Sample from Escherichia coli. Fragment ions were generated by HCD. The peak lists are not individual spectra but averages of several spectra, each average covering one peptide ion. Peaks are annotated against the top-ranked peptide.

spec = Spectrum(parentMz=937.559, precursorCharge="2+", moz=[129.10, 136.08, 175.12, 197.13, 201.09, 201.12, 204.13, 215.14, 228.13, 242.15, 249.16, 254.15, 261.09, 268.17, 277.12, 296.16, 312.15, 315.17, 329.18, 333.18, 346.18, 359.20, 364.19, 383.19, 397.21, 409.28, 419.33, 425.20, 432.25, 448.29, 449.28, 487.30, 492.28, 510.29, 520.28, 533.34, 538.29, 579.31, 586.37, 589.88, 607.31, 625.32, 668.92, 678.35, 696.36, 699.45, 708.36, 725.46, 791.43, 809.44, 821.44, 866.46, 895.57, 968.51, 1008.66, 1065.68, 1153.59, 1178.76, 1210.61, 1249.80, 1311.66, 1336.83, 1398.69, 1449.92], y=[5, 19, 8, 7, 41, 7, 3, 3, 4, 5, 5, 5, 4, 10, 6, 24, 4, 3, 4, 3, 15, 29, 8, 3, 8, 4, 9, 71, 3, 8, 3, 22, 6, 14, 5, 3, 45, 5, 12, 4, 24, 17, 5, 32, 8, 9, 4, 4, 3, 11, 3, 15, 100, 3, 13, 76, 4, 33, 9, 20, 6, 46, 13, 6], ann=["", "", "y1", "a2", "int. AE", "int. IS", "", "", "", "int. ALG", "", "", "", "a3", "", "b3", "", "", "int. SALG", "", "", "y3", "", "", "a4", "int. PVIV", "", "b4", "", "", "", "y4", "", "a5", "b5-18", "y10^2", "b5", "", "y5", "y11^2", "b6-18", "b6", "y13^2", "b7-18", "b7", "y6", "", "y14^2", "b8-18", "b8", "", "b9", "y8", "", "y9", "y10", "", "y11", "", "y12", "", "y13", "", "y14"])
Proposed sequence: Q(pyro)LAEISALGLPVIVKPSR
Certainty: 0.99
Calculated mass: 1873.1037 Da; Explained intensity: 82%; Species: Escherichia coli; Order taken from the database: Q1-A3, P11-V12, P16-S17